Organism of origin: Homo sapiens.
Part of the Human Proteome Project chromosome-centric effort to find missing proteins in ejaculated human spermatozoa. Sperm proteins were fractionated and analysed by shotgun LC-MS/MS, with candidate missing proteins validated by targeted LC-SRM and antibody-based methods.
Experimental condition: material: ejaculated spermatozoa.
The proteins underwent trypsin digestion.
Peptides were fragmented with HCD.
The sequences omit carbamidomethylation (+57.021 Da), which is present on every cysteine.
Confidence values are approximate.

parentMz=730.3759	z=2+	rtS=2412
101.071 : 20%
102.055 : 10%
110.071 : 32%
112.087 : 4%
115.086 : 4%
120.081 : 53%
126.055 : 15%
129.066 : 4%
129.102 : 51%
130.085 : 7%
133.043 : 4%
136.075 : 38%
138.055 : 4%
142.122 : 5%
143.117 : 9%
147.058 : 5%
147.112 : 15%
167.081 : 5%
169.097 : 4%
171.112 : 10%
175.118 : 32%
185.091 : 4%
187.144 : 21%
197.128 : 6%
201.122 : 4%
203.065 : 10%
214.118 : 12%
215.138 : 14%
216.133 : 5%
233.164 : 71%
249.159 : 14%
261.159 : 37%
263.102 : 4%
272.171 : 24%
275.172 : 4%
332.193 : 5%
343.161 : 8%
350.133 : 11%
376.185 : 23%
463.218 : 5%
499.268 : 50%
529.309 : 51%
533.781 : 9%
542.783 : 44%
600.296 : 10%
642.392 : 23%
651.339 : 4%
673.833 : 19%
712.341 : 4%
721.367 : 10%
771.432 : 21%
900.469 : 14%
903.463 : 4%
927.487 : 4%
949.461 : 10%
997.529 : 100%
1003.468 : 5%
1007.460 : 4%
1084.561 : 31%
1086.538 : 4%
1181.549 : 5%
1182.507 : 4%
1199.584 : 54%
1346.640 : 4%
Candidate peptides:
1. IFDSPEELPKER, probability 99%
Error: +1.2 ppm | Protein match: Nuclear pore complex protein Nup214 (NUP214, P35658) | Location: 27-38 | Taxon: Homo sapiens | Observed mass: 1458.737 Da
Fragment ions: 102.055 (imm E), 112.087 (imm R-NH3), 120.081 (imm F), 167.081 (int(SP-H2O)), 175.118 (y1), 185.091 (int(SP)), 203.065 (int(DS)), 233.164 (a2), 261.159 (b2), 263.102 (int(FD)), 350.133 (int(FDS)), 376.185 (b3), 463.218 (b4), 499.268 (y8(2+)), 529.309 (y4), 533.781 (y9-H2O(2+)), 542.783 (y9(2+)), 600.296 (y10(2+)), 642.392 (y5), 673.833 (y11(2+)), 721.367 (precursor-H2O(2+)), 771.432 (y6), 900.469 (y7), 997.529 (y8), 1084.561 (y9), 1199.584 (y10), 1346.640 (y11)